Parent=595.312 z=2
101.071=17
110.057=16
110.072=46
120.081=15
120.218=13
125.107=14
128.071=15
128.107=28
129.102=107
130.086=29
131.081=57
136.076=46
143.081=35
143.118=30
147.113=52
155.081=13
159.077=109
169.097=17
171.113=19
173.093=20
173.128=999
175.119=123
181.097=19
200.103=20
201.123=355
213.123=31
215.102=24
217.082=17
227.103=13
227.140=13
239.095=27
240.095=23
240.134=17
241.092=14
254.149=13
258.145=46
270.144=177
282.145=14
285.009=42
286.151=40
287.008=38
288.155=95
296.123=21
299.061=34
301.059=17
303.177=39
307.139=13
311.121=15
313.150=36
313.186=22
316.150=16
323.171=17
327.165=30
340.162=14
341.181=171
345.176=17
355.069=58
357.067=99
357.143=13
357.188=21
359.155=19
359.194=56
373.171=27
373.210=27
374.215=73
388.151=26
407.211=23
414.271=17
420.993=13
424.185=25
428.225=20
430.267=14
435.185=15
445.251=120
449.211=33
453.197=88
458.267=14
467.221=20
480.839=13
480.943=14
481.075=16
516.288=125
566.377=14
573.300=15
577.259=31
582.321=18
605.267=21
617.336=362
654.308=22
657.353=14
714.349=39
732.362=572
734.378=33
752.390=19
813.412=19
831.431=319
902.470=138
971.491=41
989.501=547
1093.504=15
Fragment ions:
175.119  y1 +R
303.177  y2 +Q
374.215  y3 +A
445.251  y4 +A
516.288  y5 +A
617.336  y6 +T
732.362  y7 +D
831.431  y8 +V
902.470  y9 +A
989.501  y10 +S
201.123  b2 +SI
288.155  b3 +S
359.194  b4 +A
286.151  y2-NH3
357.188  y3-NH3
428.225  y4-NH3
714.349  y7-H2O
407.211  y8-H2O 2+
971.491  y10-H2O
270.144  b3-H2O
341.181  b4-H2O
173.128  a2
131.081  SA-CO internal
143.081  AA internal
143.118  AV-CO internal
155.081  TA-H2O internal
159.077  SA internal
171.113  AV internal
173.093  TA internal
200.103  AQ internal
215.102  VD internal
217.082  DT internal
240.134  SAV-H2O internal
258.145  SAV internal
316.150  VDT internal
359.155  DTAA internal
373.171  SAVD internal
101.071  imm Q
Rank 1: SISAVDTAAAQR - near certain, 99%
Modifications: none
Monoisotopic mass: 1188.6099 Da
Bond coverage: 10 of 11
Protein: CLIP-associating protein (chb, Q9NBD7)
Neutral mass: 1188.609 Da
Residues whose order the peaks leave open: S1-I2

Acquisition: Origin (species): Drosophila melanogaster. The digesting enzyme was trypsin. Note that the data were acquired on Q Exactive with HCD fragmentation.